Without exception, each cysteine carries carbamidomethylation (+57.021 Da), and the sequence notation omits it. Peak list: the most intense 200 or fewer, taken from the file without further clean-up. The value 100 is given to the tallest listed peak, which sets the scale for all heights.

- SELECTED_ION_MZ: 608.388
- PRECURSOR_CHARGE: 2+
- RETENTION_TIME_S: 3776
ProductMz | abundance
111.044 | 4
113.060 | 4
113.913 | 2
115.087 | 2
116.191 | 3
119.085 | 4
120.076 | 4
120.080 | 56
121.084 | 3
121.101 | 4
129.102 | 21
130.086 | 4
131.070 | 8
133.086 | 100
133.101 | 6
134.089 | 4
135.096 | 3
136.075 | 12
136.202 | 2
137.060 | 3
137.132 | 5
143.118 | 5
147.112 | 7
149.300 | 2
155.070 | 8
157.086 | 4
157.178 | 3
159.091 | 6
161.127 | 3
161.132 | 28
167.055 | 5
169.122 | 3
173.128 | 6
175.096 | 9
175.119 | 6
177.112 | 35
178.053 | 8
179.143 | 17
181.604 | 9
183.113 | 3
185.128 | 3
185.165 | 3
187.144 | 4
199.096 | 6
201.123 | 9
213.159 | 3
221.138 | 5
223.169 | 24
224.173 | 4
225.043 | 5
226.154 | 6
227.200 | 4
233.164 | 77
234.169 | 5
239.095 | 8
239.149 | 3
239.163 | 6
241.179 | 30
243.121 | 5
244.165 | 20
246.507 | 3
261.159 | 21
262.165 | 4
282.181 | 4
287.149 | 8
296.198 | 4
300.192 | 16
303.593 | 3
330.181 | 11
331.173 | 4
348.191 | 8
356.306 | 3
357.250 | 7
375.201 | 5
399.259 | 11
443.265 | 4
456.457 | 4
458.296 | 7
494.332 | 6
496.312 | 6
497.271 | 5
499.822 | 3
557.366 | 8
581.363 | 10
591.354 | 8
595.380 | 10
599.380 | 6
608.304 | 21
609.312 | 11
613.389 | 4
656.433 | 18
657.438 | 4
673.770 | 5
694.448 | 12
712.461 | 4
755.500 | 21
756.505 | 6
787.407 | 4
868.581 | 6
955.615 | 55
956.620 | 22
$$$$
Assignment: FISLVVVTLPK
Estimated confidence: confident
Formula: C60H102N12O14; Calculated monoisotopic mass: 1214.7638 Da; Explained intensity: 42%; Taxon: Drosophila melanogaster; Neutral mass: 1214.761 Da; Specificity: one end was not made by the enzyme; Stretches of unproven order: F1-I2
Annotated peaks: imm. F at 120.080, imm. F isotope at 121.084, y1-H2O at 129.102, y1-NH3 at 130.086, y1 at 147.112, y2-H2O at 226.154, a2 at 233.164, a2 isotope at 234.169, y2 at 244.165, b2 at 261.159, b2 isotope at 262.165, SLV-H2O internal at 282.181, SLV internal at 300.192, b3-H2O at 330.181, b3 at 348.191, y3 at 357.250, SLVV internal at 399.259, b4-H2O at 443.265, y4 at 458.296, y5 at 557.366, precursor-H2O++ at 599.380, y6 at 656.433, y6 isotope at 657.438, y7 at 755.500, y7 isotope at 756.505, y8 at 868.581, y9 at 955.615, y9 isotope at 956.620

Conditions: The sample was sourced from Drosophila melanogaster. The sample: material: ovary; extract: streptavidin-enriched biotinylated peptides. The peptides come from proteins digested with trypsin. Mass spectrometer Orbitrap Eclipse, fragmentation HCD.